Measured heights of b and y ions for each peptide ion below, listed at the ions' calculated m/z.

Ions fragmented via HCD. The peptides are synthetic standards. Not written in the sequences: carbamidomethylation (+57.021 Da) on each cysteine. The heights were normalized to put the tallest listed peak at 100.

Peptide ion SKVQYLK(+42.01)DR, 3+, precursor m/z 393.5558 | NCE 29
736.399 (12) = y(5)+
719.409 (2) = b(6)+
606.325 (11) = b(5)+
573.336 (35) = y(4)+
546.314 (1) = y(8)++
460.251 (100) = y(3)+
443.261 (9) = b(4)+
368.703 (1) = y(5)++
315.203 (5) = b(3)+
290.146 (20) = y(2)+
287.171 (5) = y(4)++
230.629 (3) = y(3)++
216.134 (8) = b(2)+
175.119 (23) = y(1)+

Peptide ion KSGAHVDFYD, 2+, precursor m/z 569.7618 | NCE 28
1010.421 (17) = y(9)+
1005.479 (12) = b(9)+
923.389 (5) = y(8)+
842.416 (100) = b(8)+
795.331 (6) = y(6)+
695.347 (41) = b(7)+
580.320 (33) = b(6)+
503.243 (67) = b(9)++
481.252 (31) = b(5)+
444.177 (9) = y(3)+
421.711 (91) = b(8)++
348.177 (59) = b(7)++
344.193 (7) = b(4)+
297.108 (83) = y(2)+
290.664 (2) = b(6)++
216.134 (5) = b(2)+
134.045 (18) = y(1)+

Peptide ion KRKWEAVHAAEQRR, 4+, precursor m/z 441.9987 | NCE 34
898.526 (5) = b(7)+
799.457 (5) = b(6)+
730.395 (2) = y(6)+
728.420 (5) = b(5)+
676.845 (2) = y(11)++
659.358 (2) = y(5)+
653.854 (5) = b(11)++
599.378 (1) = b(4)+
589.333 (4) = b(10)++
583.805 (15) = y(10)++
553.815 (4) = b(9)++
546.297 (5) = y(13)+++
530.959 (1) = b(13)+++
519.284 (38) = y(9)++
518.296 (10) = b(8)++
494.264 (1) = y(12)+++
483.765 (31) = y(8)++
459.279 (2) = y(3)+
449.767 (12) = b(7)++
434.231 (100) = y(7)++
413.298 (4) = b(3)+
400.232 (14) = b(6)++
365.701 (45) = y(6)++
364.714 (9) = b(5)++
346.525 (4) = y(9)+++
345.866 (2) = b(8)+++
330.183 (8) = y(5)++
322.846 (5) = y(8)+++
300.192 (4) = b(4)++
289.823 (36) = y(7)+++
285.203 (2) = b(2)+
230.143 (38) = y(3)++
175.119 (15) = y(1)+

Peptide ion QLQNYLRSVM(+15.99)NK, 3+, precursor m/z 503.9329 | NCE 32
1140.583 (2) = y(9)+
1026.540 (6) = y(8)+
863.477 (6) = y(7)+
750.393 (3) = y(6)+
691.366 (18) = y(11)++
682.343 (10) = b(11)++
634.824 (83) = y(10)++
570.795 (100) = y(9)++
513.774 (42) = y(8)++
507.260 (2) = y(4)+
484.251 (2) = b(4)+
432.242 (37) = y(7)++
408.191 (11) = y(3)+
375.700 (18) = y(6)++
261.156 (18) = y(2)+
242.150 (17) = b(2)+
147.113 (27) = y(1)+

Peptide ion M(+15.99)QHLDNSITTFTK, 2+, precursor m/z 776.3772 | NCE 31
1405.642 (3) = b(12)+
1304.594 (4) = b(11)+
1276.653 (32) = y(11)+
1157.526 (5) = b(10)+
1139.594 (46) = y(10)+
1056.478 (7) = b(9)+
1026.510 (48) = y(9)+
955.430 (12) = b(8)+
911.483 (17) = y(8)+
842.346 (16) = b(7)+
797.440 (10) = y(7)+
755.314 (7) = b(6)+
710.408 (5) = y(6)+
702.859 (3) = y(12)++
641.271 (13) = b(5)+
638.830 (100) = y(11)++
597.324 (29) = y(5)+
528.743 (6) = b(9)++
526.244 (18) = b(4)+
496.277 (24) = y(4)+
478.219 (5) = b(8)++
421.677 (4) = b(7)++
413.160 (40) = b(3)+
395.229 (29) = y(3)+
276.101 (21) = b(2)+
248.160 (47) = y(2)+
147.113 (25) = y(1)+

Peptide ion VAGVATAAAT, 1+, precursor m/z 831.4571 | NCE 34
712.399 (2) = b(9)+
641.362 (11) = b(8)+
570.325 (20) = b(7)+
505.262 (1) = y(6)+
499.287 (12) = b(6)+
434.225 (4) = y(5)+
398.240 (29) = b(5)+
333.177 (2) = y(4)+
327.203 (33) = b(4)+
262.140 (3) = y(3)+
228.134 (100) = b(3)+
191.103 (5) = y(2)+
171.113 (23) = b(2)+
120.066 (2) = y(1)+

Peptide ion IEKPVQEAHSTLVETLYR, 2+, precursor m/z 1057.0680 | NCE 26
1742.907 (16) = y(15)+
1645.854 (4) = y(14)+
1561.822 (5) = b(14)+
1546.786 (8) = y(13)+
1418.727 (6) = y(12)+
1289.685 (14) = y(11)+
1218.648 (18) = y(10)+
1081.589 (16) = y(9)+
1032.547 (9) = b(9)+
1000.526 (4) = y(17)++
994.557 (6) = y(8)+
936.005 (43) = y(16)++
895.488 (4) = b(8)+
893.509 (4) = y(7)+
871.957 (100) = y(15)++
824.451 (6) = b(7)+
780.425 (4) = y(6)+
681.357 (6) = y(5)+
552.314 (6) = y(4)+
175.119 (6) = y(1)+

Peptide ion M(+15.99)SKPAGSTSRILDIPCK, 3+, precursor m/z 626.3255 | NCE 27
757.903 (100) = y(14)++
737.390 (40) = b(14)++
680.848 (90) = b(13)++
517.280 (50) = y(4)+
404.196 (40) = y(3)+
235.075 (10) = b(2)+

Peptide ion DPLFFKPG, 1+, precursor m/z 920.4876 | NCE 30
805.461 (15) = y(7)+
748.403 (8) = b(6)+
620.308 (56) = b(5)+
595.324 (4) = y(5)+
473.239 (82) = b(4)+
448.255 (7) = y(4)+
326.171 (100) = b(3)+
301.187 (28) = y(3)+
213.087 (12) = b(2)+
173.092 (13) = y(2)+

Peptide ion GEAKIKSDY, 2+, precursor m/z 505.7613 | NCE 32
829.441 (19) = b(8)+
824.451 (64) = y(7)+
753.414 (55) = y(6)+
714.414 (13) = b(7)+
625.319 (92) = y(5)+
512.235 (54) = y(4)+
499.287 (38) = b(5)+
477.251 (7) = y(8)++
415.224 (47) = b(8)++
412.729 (66) = y(7)++
386.203 (14) = b(4)+
384.140 (5) = y(3)+
377.211 (11) = y(6)++
357.711 (6) = b(7)++
297.108 (23) = y(2)+
258.108 (12) = b(3)+
187.071 (100) = b(2)+
182.081 (54) = y(1)+

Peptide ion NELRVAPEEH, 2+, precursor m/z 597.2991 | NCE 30
1038.521 (80) = b(9)+
950.505 (5) = y(8)+
909.479 (44) = b(8)+
837.421 (4) = y(7)+
780.436 (2) = b(7)+
683.383 (33) = b(6)+
681.320 (3) = y(6)+
612.346 (5) = b(5)+
582.252 (7) = y(5)+
540.278 (2) = y(9)++
519.764 (1) = b(9)++
513.278 (6) = b(4)+
511.215 (30) = y(4)+
475.756 (25) = y(8)++
455.243 (1) = b(8)++
414.162 (3) = y(3)+
357.177 (2) = b(3)+
342.195 (2) = b(6)++
285.119 (27) = y(2)+
244.093 (6) = b(2)+
156.077 (100) = y(1)+

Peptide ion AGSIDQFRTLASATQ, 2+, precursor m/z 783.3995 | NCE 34
1419.723 (12) = b(14)+
1318.675 (36) = b(13)+
1247.638 (30) = b(12)+
1237.617 (27) = y(11)+
1160.606 (33) = b(11)+
1122.590 (14) = y(10)+
1089.569 (22) = b(10)+
994.532 (16) = y(9)+
976.485 (18) = b(9)+
875.437 (16) = b(8)+
847.463 (19) = y(8)+
710.365 (1) = b(14)++
580.807 (2) = b(11)++
545.288 (5) = b(10)++
488.746 (4) = b(9)++
477.230 (2) = y(5)+
444.209 (5) = b(5)+
406.193 (2) = y(4)+
329.182 (4) = b(4)+
319.161 (5) = y(3)+
248.124 (98) = y(2)+
216.098 (17) = b(3)+
147.076 (100) = y(1)+
129.066 (6) = b(2)+